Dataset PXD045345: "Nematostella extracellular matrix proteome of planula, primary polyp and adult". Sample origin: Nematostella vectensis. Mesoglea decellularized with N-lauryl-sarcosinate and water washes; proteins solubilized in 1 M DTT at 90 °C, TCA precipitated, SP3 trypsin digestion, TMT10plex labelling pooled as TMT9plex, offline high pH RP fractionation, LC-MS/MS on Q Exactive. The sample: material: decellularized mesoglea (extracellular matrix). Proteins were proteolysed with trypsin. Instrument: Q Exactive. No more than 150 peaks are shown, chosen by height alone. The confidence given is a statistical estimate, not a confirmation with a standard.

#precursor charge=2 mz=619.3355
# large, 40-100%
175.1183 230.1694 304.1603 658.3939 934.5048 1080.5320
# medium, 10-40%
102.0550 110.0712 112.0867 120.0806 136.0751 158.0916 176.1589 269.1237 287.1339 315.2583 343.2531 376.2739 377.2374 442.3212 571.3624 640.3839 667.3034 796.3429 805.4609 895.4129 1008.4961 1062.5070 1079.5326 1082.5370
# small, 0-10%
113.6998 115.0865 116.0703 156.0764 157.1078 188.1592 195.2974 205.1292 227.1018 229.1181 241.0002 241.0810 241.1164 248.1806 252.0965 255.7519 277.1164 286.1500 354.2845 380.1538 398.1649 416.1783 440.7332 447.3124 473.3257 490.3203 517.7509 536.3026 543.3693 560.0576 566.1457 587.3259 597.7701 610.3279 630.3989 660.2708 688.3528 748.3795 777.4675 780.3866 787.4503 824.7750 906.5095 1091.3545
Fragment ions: 175.1183 y1, 304.1603 y2, 667.3034 y5, 796.3429 y6, 895.4129 y7, 343.2531 b1, 442.3212 b2, 571.3624 b3, 658.3939 b4, 805.4609 b5, 934.5048 b6, 157.1078 y1-H2O, 158.0916 y1-NH3, 286.1500 y2-H2O, 287.1339 y2-NH3, 416.1783 y3-NH3, 640.3839 b4-H2O, 787.4503 b5-H2O, 315.2583 a1, 543.3693 a3, 630.3989 a4, 777.4675 a5, 906.5095 a6, 610.3279 prec-H2O(2+), 229.1181 internal VE, 277.1164 internal FE, 102.0550 immonium E, 112.0867 immonium R-NH3, 120.0806 immonium F, 230.1694 whole tag
Possible identities:
1) (+229.16)-LVESFEER, 99%
Monoisotopic mass: 1236.6553 Da
Protein match: Uncharacterized protein (NEMVEDRAFT_v1g17445, A7SNP1)
Location: 27-34